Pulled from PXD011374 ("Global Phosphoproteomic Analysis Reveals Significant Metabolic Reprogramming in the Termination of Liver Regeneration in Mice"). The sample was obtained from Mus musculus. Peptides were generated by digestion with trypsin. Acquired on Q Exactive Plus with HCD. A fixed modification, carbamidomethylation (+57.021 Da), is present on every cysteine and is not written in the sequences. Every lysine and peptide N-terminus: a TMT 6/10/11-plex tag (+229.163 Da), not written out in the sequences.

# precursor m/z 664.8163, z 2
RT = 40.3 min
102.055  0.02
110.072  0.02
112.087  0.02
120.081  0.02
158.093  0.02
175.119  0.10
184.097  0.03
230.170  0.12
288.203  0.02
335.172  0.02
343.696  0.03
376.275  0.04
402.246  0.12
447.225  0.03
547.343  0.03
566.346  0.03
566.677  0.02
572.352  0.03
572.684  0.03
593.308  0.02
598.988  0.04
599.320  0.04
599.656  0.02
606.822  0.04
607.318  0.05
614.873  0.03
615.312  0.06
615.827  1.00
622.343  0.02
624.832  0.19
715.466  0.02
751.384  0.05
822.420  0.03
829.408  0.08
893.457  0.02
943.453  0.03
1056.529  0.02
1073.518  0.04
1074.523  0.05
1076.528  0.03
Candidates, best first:
- GCVS(+79.97)VDNLR (confident, 99%)
Mods: phosphorylation on S4; Molecular formula: C48[13C]4H91N15[15N]O20PS; Theoretical neutral mass: 1327.6158 Da; Precursor mass error: +1.7 ppm; Bonds covered: 4 of 8; Protein match: NUAK family SNF1-like kinase 2 (Nuak2, Q8BZN4); Species: Mus musculus; Observed mass: 1327.618 Da
Marked peaks:
112.087 → R-NH3 immonium
158.093 → y1-NH3
175.119 → y1
230.170 → cleaved tag
288.203 → y2
402.246 → y3
447.225 → b2
599.320 → y5-NH3
615.312 → b4-H3PO4
615.827 → precursor-H3PO4++
829.408 → b6-H3PO4
943.453 → b7-H3PO4
1056.529 → b8-H3PO4